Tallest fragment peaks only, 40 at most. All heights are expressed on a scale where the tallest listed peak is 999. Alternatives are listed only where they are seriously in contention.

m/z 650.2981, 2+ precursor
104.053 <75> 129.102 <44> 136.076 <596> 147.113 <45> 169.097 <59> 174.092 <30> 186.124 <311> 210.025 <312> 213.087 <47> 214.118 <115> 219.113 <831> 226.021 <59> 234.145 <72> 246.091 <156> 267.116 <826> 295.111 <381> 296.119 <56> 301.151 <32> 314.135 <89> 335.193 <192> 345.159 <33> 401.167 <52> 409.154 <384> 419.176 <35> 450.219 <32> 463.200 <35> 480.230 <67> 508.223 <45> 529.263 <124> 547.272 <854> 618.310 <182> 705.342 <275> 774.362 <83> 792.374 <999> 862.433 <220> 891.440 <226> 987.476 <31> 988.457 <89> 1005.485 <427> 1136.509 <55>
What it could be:
1. YMNVSSAPDTSK, 99%
PTMs: none
Precursor mass error: +0.3 ppm
Matched intensity: 81%
Bond coverage: 10 of 11
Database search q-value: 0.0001
Order not fixed by the main ion series: Y1-M2
Annotation: 104.053 Imm-M; 129.102 y1-H2O; 136.076 Imm-Y; 147.113 y1; 169.097 int. AP; 186.124 int. NV-CO; 213.087 int. PD; 214.118 int. NV; 234.145 y2; 246.091 int. MN; 267.116 a2; 295.111 b2; 301.151 int. NVS; 314.135 int. PDT; 335.193 y3; 345.159 int. MNV; 401.167 int. PDTS; 409.154 b3; 450.219 y4; 480.230 a4; 508.223 b4; 529.263 y5-H2O; 547.272 y5; 618.310 y6; 705.342 y7; 774.362 y8-H2O; 792.374 y8; 891.440 y9; 987.476 y10-H2O; 988.457 y10-NH3; 1005.485 y10

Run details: Protease: trypsin. Mass spectrometer Q Exactive, fragmentation HCD.